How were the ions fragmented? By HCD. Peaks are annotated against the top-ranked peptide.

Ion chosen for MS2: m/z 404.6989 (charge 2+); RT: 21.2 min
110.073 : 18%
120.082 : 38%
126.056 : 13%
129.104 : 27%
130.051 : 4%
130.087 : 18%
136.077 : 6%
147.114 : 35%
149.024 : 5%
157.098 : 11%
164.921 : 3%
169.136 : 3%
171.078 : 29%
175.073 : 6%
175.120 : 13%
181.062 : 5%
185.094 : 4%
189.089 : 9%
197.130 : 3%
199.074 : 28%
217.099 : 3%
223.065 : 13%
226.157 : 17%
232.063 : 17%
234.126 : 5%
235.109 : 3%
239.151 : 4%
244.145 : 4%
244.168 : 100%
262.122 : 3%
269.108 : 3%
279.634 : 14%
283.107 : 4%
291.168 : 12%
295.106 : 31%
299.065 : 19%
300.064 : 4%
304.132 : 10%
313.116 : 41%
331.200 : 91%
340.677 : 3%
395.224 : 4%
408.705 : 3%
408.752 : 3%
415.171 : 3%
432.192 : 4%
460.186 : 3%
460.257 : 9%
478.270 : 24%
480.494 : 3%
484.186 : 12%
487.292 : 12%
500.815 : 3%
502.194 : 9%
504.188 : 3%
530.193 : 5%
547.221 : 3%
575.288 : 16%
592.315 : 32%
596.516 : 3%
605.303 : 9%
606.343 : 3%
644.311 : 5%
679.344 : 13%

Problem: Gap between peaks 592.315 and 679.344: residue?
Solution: The residue mass of serine (S) is 87.032, which matches the gap of 87.029.

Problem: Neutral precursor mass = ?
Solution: From (m/z − 1.00728) × 2 we get 807.383 Da.

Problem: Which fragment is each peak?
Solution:
147.11  y1
244.17  y2
331.20  y3
478.27  y4
592.32  y5
679.34  y6
129.10  y1-H2O
130.09  y1-NH3
226.16  y2-H2O
460.26  y4-H2O
575.29  y5-NH3
199.07  b2-H2O
313.12  b3-H2O
460.19  b4-H2O
547.22  b5-H2O
189.09  a2
157.10  internal SP-CO
185.09  internal SP
217.10  internal FS-H2O
234.13  internal NF-CO
235.11  internal FS
262.12  internal NF
120.08  imm F

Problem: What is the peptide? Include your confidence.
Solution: ESNFSPK (0.99)

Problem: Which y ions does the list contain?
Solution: y1, y2, y3, y4, y5 and y6.

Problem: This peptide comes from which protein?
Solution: ADP-ribose pyrophosphatase, mitochondrial (NUDT9, Q9BW91), residues 117 to 123.

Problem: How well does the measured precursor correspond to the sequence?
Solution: The calculated m/z equals 404.6954; accordingly, the error equals +8.6 ppm.